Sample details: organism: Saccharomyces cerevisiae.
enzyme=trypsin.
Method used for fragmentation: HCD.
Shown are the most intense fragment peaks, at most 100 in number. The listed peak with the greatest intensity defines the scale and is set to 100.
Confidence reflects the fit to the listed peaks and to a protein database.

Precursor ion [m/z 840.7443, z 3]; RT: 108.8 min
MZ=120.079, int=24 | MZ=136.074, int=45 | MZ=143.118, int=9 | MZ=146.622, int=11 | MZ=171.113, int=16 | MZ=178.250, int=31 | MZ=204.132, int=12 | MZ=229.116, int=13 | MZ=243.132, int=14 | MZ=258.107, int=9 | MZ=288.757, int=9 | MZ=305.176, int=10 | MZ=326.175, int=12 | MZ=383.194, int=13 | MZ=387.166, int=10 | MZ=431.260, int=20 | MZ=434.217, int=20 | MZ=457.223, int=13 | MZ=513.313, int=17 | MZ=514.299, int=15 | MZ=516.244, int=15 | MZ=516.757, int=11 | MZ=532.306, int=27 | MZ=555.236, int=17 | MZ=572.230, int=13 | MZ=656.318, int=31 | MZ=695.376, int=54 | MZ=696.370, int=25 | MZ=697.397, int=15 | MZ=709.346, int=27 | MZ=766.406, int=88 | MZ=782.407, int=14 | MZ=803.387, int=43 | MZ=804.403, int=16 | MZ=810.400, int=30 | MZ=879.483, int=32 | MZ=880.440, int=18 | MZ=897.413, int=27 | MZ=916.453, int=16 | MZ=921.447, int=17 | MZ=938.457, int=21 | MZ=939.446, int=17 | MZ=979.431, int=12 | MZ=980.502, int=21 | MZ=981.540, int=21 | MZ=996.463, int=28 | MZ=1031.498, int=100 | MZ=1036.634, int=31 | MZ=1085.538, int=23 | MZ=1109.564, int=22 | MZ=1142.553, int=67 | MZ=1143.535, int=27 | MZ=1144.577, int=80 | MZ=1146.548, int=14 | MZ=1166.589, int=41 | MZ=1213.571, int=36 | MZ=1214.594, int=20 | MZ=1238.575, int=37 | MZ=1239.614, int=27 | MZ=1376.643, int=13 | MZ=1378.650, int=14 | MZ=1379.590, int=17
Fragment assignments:
ion	m/z
Imm-F	120.079
Imm-Y	136.074
int GL-CO	143.118
int GL	171.113
y2	204.132
int ID	229.116
int QE	258.107
y3	305.176
y4	434.217
b9 2+	516.244
b6	656.318
y6	709.346
b7	803.387
y7	810.400
b8	916.453
y8-NH3	921.447
y8	938.457
b9	1031.498
y9	1085.538
y10	1142.553
b10	1144.577
y11	1213.571
y12	1376.643
Candidate peptides:
1. HGLSFNFIDLYAGFQTFQETGK - 99%
Molecular formula: C118H166N28O34; Theoretical neutral mass: 2519.2121 Da; Mass error: -0.4 ppm; Neutral mass: 2519.211 Da; Residues whose order the peaks leave open: H1-N6, F17-Q18, G21-K22